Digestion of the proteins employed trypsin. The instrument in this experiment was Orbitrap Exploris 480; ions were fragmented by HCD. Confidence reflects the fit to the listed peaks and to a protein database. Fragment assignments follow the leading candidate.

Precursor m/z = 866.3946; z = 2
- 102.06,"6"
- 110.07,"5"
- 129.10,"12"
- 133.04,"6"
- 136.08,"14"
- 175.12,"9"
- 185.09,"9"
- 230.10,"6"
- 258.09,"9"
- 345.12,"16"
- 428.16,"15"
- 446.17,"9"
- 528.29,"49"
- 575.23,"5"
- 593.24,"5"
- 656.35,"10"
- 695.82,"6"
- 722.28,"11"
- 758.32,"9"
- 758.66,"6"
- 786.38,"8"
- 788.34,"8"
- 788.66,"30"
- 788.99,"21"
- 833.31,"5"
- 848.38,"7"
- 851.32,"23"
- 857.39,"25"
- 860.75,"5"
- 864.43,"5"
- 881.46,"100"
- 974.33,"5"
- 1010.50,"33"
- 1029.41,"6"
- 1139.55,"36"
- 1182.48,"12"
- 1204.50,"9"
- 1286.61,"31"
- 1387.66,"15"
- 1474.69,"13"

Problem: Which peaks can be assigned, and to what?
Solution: 175.12 -> y1 +R; 528.29 -> y4 +PQQ; 656.35 -> y5 +Q; 881.46 -> y7 +PQ; 1010.50 -> y8 +E; 1139.55 -> y9 +E; 1286.61 -> y10 +F; 1387.66 -> y11 +T; 1474.69 -> y12 +S; 786.38 -> y13²⁺ +P; 258.09 -> b2 +C(+57.02)P; 345.12 -> b3 +S; 446.17 -> b4 +T; 593.24 -> b5 +F; 722.28 -> b6 +E; 851.32 -> b7 +E; 1204.50 -> b10 +PQQ; 864.43 -> y7-NH3; 428.16 -> b4-H2O; 575.23 -> b5-H2O; 833.31 -> b7-H2O; 133.04 -> a1; 230.10 -> a2; 857.39 -> precursor-H2O²⁺; 185.09 -> internal-PS; 102.06 -> immonium E

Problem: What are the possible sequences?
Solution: C(+57.02)PSTFEEPQQPQQR (confidence 99%)

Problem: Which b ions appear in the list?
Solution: b2, b3, b4, b5, b6, b7 and b10.

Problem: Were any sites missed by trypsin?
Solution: No missed sites.